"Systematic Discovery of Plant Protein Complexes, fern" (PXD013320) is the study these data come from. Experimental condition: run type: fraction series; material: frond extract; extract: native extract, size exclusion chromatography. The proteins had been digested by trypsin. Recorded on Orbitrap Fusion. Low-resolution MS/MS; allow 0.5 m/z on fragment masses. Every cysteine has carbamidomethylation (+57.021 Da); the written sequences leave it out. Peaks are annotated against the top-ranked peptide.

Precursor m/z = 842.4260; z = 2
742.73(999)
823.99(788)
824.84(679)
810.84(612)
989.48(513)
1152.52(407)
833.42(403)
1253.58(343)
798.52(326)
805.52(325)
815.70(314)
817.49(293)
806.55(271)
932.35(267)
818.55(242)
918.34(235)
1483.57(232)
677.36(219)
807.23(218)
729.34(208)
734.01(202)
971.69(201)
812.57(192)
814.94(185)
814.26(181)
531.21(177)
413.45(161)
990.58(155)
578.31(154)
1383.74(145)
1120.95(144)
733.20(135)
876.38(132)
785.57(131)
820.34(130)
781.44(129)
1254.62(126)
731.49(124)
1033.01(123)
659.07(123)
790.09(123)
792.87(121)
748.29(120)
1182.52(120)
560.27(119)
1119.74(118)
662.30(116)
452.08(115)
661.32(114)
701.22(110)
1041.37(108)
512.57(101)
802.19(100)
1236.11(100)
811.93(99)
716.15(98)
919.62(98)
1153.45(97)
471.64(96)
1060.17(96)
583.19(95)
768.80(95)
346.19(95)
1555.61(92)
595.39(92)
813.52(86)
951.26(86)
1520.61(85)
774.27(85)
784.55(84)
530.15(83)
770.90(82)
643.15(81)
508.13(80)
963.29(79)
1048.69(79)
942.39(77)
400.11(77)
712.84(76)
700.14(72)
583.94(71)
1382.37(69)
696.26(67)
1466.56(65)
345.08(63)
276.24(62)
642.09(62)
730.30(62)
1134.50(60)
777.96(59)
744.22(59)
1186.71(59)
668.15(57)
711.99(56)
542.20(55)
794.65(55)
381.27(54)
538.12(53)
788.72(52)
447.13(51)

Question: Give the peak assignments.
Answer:
- y5-H2O, 542.20
- y5, 560.27
- y6, 661.32
- y14^2+, 742.73
- b7-H2O, 748.29
- prec-H2O^2+, 833.42
- b9-H2O, 876.38
- y9, 918.34
- y10, 989.48
- y10 13C, 990.58
- y11-H2O, 1134.50
- y11, 1152.52
- y11 13C, 1153.45
- y12, 1253.58
- y12 13C, 1254.62
- y14-NH3, 1466.56
- y14, 1483.57
- b15-NH3, 1520.61

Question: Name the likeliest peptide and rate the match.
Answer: {"TVTETYAAGETGDLKK": "99%"}

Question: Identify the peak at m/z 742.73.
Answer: m/z 742.73 is assigned as y14^2+, that is, the last 14 residues (TETYAAGETGDLKK), charge 2+.

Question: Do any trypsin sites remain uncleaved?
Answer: Yes, 1: after K15.

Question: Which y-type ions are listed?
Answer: y5, y6, y9, y10, y11, y12 and y14.

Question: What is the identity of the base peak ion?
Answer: Ion y14^2+ is the peak at m/z 742.73: the last 14 residues (TETYAAGETGDLKK), charge 2+.